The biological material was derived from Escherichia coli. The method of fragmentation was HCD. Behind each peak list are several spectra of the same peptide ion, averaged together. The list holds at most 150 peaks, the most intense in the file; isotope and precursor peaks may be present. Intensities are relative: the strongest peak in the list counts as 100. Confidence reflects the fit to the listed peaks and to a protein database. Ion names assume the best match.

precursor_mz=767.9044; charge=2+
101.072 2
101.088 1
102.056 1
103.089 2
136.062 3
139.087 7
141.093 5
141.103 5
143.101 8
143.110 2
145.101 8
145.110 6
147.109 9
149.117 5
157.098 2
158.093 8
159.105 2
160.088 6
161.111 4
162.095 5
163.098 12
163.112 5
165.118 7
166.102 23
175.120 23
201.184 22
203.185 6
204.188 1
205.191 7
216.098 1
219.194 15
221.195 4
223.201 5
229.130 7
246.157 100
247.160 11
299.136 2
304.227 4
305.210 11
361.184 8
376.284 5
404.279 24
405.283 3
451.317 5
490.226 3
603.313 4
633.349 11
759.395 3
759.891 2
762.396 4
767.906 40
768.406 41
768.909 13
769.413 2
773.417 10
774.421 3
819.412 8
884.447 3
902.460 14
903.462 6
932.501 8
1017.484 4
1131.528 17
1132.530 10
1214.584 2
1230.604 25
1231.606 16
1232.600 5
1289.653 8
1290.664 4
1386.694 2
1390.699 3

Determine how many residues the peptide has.
It has 11 residues.

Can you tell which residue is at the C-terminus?
R, that is, arginine.

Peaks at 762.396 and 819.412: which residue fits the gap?
A residue mass of 57.021, that of glycine (G), matches the observed gap of 57.016.

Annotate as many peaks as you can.
y1 at 175.12, y2 at 246.16, y3 at 361.18, y4 at 490.23, y5 at 603.31, y7 at 773.42, y8 at 902.46, y9 at 1017.48, y10 at 1131.53, b1 at 404.28, b3 at 633.35, b4 at 762.40, b5 at 819.41, b6 at 932.50, b9 at 1289.65, y1-NH3 at 158.09, y2-NH3 at 229.13, y8-H2O at 884.45, a1 at 376.28, precursor-NH3^2 at 759.40, precursor^2 at 767.91, E immonium at 102.06, tag ion at 305.21, y2 isotope at 247.16, b1 isotope at 405.28, precursor-NH3^2 isotope at 759.89, precursor^2 isotope at 768.41, precursor^2 2nd isotope at 768.91, precursor^2 3rd isotope at 769.41, y7 isotope at 774.42, y8 isotope at 903.46, y10 isotope at 1132.53, b9 isotope at 1290.66

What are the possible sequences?
[+304.2054]-VNDEGIIEDAR
Conf.: very high
Not ruled out: n/a

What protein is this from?
Iron-sulfur cluster assembly scaffold protein IscU (iscU, P0ACD4), residues 47 to 57.

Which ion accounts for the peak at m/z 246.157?
mz=246.157; ion=y2; description=the last 2 residues (AR), charge 1+

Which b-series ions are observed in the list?
b1, b3, b4, b5, b6 and b9.

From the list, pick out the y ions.
y1, y2, y3, y4, y5, y7, y8, y9 and y10.